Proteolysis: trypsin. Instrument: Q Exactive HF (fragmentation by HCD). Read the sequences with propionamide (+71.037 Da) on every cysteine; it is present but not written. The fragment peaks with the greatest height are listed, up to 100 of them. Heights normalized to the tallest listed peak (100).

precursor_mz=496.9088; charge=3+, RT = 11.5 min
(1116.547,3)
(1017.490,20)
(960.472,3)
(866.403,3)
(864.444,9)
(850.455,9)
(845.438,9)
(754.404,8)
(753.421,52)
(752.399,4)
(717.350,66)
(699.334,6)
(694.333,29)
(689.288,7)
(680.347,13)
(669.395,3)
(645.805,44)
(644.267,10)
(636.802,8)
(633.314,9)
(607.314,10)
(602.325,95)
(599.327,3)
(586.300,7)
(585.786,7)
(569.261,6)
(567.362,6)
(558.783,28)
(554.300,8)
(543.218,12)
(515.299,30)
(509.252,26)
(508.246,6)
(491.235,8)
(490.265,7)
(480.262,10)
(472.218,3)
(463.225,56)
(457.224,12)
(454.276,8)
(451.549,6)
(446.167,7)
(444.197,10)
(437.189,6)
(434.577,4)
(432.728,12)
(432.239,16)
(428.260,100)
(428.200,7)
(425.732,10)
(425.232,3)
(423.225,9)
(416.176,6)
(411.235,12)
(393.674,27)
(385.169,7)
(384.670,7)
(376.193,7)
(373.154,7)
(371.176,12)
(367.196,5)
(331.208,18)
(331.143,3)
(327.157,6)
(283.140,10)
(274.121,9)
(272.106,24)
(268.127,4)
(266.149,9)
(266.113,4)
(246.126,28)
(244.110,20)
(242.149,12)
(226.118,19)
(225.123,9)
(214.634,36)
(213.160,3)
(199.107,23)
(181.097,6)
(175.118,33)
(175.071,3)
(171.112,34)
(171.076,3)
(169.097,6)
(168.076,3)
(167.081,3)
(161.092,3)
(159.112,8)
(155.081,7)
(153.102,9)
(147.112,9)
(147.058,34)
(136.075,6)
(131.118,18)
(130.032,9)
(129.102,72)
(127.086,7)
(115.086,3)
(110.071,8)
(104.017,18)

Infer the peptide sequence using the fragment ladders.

With a charge of 3+, the precursor at m/z 496.9088 amounts to 1487.705 Da as a neutral molecule.

y ions in order from the C-terminus, measured from water plus a proton (19.018):
y1 175.118: +156.100 = R
y(n) 331.208: +156.090 = a gap (could be R, or G + V, in either order)
y(n) 428.260: +97.052 = P
y(n) 602.325: +174.065 = a gap consistent with C(+71.04), or S + S
y(n) 717.350: +115.025 = D
y(n) 845.438: +128.088 = K
y(n) 960.472: +115.034 = D
y(n) 1017.490: +57.018 = G
y(n) 1116.547: +99.057 = V
Final y -> MH+: 372.16 = a gap consistent with W + W

For the b series, read from the N-terminus and start from a proton (1.007):
b2 199.107: +198.100 = a gap (could be P + T, in either order)
b3 373.154: +174.047 = C(+71.04)
b4 472.218: +99.064 = V
b6 644.267: +172.049 = a gap (could be D + G, in either order)

Result: {198.100}CVGDKD{174.065}P{156.090}R, incomplete where a mass is shown.

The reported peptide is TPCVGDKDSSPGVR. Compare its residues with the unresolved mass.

TP weighs 198.100, for the gap of 198.100.
SS weighs 174.064, for the gap of 174.065.
GV weighs 156.090, for the gap of 156.090.
Total: 1487.704 Da calculated, 1487.705 Da from the precursor.

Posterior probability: 99%
Assigned peaks:
428.260	y(4)
602.325	y(6)
717.350	y(7)
463.225	y(13) 3+
645.805	y(12) 2+
214.634	y(4) 2+
171.112	a(2)
175.118	y(1)
694.333	y(13) 2+
246.126	int CV-CO
558.783	y(11) 2+
509.252	y(10) 2+
272.106	int PC
199.107	b(2)
1017.490	y(10)
244.110	int PC-CO
331.208	y(3)
411.235	y(4)-NH3
543.218	int PCVGD
371.176	int PCV
444.197	b(8) 2+
644.267	b(6)
845.438	y(8)
274.121	int CV
423.225	y(8) 2+
636.802	y(12)-H2O 2+
491.235	precursor-NH3 3+
446.167	int CVGD
155.081	int PG
127.086	int PG-CO
373.154	b(3)
416.176	int GDKD
181.097	b(2)-H2O
699.334	y(7)-H2O
331.143	int CVG
472.218	b(4)
960.472	y(9)
175.071	int SS
1116.547	y(11)